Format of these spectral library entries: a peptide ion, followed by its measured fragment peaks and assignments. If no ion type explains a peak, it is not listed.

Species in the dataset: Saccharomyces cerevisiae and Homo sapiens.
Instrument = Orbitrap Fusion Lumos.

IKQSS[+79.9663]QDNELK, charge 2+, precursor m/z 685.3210
moz=129.102 abundance=100 label=y1-H2O
moz=130.087 abundance=6 label=y1-NH3
moz=147.113 abundance=18 label=y1
moz=242.187 abundance=29 label=b2
moz=260.197 abundance=18 label=y2
moz=352.235 abundance=5 label=b3-H2O
moz=370.246 abundance=25 label=b3
moz=503.284 abundance=13 label=y4
moz=506.740 abundance=4 label=b9-H3PO4^2
moz=555.730 abundance=4 label=b9^2
moz=579.794 abundance=12 label=y10-H3PO4^2
moz=618.314 abundance=8 label=y5
moz=628.781 abundance=18 label=y10^2
moz=636.335 abundance=18 label=parent-H3PO4^2
moz=676.812 abundance=6 label=parent-NH3^2
moz=746.369 abundance=9 label=y6
moz=815.391 abundance=16 label=y7-H3PO4
moz=902.423 abundance=33 label=y8-H3PO4
moz=913.367 abundance=5 label=y7
moz=1000.402 abundance=4 label=y8
moz=1012.471 abundance=34 label=b9-H3PO4
moz=1030.482 abundance=15 label=y9-H3PO4
moz=1093.431 abundance=4 label=b9-NH3
moz=1110.449 abundance=17 label=b9
moz=1111.439 abundance=21 label=y9-NH3
Estimated confidence: 0.95